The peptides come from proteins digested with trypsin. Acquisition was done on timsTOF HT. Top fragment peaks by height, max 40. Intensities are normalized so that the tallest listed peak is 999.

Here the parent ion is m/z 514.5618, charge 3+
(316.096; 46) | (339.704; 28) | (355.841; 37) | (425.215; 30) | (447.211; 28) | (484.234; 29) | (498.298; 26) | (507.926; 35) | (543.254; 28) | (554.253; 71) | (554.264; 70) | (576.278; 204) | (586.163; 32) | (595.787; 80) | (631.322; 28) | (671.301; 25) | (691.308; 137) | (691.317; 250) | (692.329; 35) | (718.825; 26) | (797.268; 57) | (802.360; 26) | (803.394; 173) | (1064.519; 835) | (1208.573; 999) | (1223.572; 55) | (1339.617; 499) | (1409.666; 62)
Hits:
  DSMGSPYIHESYR: 0.99
PTMs: none
Molecular formula: C66H96N18O23S
Calculated monoisotopic mass: 1540.6616 Da
Error: +1.2 ppm
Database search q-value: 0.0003
Annotated peaks:
y3	425.215
y4	554.253
y5	691.317
y7^2+	484.234
y8	1064.519
y9^2+	576.278
y10	1208.573
y11	1339.617
y11^3+	447.211
y10-H2O^2+	595.787
b3-H2O	316.096
internal YIHE	543.254